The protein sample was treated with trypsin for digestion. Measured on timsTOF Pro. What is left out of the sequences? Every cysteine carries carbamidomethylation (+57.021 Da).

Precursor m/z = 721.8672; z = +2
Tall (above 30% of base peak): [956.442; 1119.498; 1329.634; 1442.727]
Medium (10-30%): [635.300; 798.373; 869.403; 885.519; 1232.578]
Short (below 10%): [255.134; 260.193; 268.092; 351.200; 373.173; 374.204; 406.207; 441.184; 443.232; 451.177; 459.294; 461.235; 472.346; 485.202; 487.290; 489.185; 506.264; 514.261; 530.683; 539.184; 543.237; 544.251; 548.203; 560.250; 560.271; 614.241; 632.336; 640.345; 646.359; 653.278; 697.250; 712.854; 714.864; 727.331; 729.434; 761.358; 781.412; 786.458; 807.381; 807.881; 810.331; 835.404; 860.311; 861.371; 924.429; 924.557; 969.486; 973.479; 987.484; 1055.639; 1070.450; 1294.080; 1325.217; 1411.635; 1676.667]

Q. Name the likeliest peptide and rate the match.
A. IPLYSAYEMDIK
Estimated probability: 99%
Alternatives: none

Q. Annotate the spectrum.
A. y2 (260.193), y4 (506.264), y5 (635.300), y6 (798.373), y7 (869.403), y8 (956.442), y9 (1119.498), y9++ (560.250), y10 (1232.578), y11 (1329.634), b4 (487.290), a4 (459.294), p-H2O++ (712.854), PLY internal (374.204), SAYE internal (451.177), PLYS internal (461.235), YSAY internal (485.202)

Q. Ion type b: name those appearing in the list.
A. b4.

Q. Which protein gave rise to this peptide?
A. Endonuclease (GSONMT00041949001, A0A060XTC0, Oncorhynchus mykiss), residues 119 to 130 (shared; other genes: 2).

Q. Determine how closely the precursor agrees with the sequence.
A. From the calculated m/z, 721.8654, an error of +2.5 ppm follows.

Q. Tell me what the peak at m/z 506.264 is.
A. Ion: y4. m/z: 506.264. Corresponds to the last 4 residues (MDIK), charge 1+.